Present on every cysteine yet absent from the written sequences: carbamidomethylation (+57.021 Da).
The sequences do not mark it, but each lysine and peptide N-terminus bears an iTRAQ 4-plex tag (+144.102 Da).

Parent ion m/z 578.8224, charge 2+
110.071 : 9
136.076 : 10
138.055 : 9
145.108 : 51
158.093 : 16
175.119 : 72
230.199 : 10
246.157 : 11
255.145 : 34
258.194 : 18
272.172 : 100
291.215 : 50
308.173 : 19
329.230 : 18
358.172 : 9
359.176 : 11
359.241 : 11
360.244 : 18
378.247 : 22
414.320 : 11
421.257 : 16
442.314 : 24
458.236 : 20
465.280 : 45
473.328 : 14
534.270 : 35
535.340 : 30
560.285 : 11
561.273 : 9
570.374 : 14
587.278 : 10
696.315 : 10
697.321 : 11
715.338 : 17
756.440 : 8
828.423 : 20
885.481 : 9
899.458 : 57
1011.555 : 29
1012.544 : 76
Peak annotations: 175.12 y(1) +R | 272.17 y(2) +P | 458.24 y(4) +GE | 587.28 y(5) +E | 715.34 y(6) +Q | 358.17 y(6)²⁺ | 828.42 y(7) +L | 899.46 y(8) +A | 258.19 b(1) +L | 329.23 b(2) +A | 442.31 b(3) +L | 570.37 b(4) +Q | 756.44 b(6) +EG | 885.48 b(7) +E | 158.09 y(1)-NH3 | 255.15 y(2)-NH3 | 697.32 y(6)-H2O | 230.20 a(1) | 414.32 a(3) | 145.11 intact tag
Proposed sequence: LALQEGEPR
Estimated probability: 99%
Chemical formula: C47[13C]3H85N14[15N]O16; Calculated monoisotopic mass: 1155.6370 Da; Precursor mass error: -5.8 ppm; Cleavages seen: 8 of 8; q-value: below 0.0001; Protein match: Dynein, axonemal, heavy chain 10 (Dnah10, D3YYQ8); Position in protein: 2856-2864; Organism: Mus musculus; Order taken from the database: none

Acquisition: The sample material stems from Mus musculus. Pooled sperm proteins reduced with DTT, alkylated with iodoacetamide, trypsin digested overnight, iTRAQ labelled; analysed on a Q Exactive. Sample details: material: sperm; itraq mix: Cmtm4 knockout and wild type. Protein digestion was performed with trypsin. The experiment used Q Exactive as its mass spectrometer.